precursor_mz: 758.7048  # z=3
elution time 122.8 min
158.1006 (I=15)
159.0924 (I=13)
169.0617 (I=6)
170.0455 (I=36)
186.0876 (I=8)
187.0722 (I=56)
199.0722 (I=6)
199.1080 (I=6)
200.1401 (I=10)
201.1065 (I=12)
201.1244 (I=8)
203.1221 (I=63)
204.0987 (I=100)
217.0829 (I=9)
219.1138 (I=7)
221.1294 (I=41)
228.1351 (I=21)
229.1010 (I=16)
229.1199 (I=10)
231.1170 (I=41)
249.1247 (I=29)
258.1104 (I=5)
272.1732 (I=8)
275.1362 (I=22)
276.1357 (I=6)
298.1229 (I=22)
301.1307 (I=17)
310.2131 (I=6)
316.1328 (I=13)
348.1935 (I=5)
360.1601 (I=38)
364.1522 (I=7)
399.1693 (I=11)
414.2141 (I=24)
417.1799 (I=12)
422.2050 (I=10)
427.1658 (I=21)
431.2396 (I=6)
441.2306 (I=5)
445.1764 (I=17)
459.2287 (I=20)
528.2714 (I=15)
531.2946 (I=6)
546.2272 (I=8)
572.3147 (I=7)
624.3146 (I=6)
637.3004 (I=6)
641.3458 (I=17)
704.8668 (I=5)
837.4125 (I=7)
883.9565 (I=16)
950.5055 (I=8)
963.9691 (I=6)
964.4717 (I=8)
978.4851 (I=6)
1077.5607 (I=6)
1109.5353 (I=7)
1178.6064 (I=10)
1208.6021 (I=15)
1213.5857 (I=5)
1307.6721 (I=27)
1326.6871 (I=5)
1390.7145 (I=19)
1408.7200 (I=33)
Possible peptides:
- MVEVLAEEAHVVTPMSEFAGQ (near certain, 99%)
Elemental formula: C99H156N24O33S2 | Monoisotopic mass: 2273.0708 Da | Explained intensity: 60% | Bonds covered: 11 of 20 | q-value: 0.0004 | From protein: Vitellogenin (NEMVEDRAFT_v1g205229, A7S177) | Location: 308-328 | Precursor neutral mass: 2273.093 Da | Order not shown by the fragments: M1-V2, A6-H10, P14-E17, G20-Q21
Explained peaks: y2 at 204.0987, a2 at 203.1221, y2-17 at 187.0722, b2 at 231.1170, b3 at 360.1601, b13 at 1408.7200, b12 at 1307.6721, y3 at 275.1362, internal PMS-18 at 298.1229, b4 at 459.2287, b13-18 at 1390.7145, internal PMSE at 445.1764, internal PM at 229.1010, b11 at 1208.6021, internal PMS at 316.1328, internal TPMS at 417.1799, internal PM-28 at 201.1065, internal VE at 229.1199, y4 at 422.2050, internal SE at 217.0829, internal VT at 201.1244, y2-18 at 186.0876, b5 at 572.3147, b10 at 1109.5353, internal SEF at 364.1522, internal FA at 219.1138, internal FAG at 276.1357, internal SE-18 at 199.0722, internal TP at 199.1080, b13(2+) at 704.8668, y3-17 at 258.1104

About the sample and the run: The sample comes from Nematostella vectensis. Digestion: trypsin. Fragment spectra were generated by HCD and measured on Q Exactive.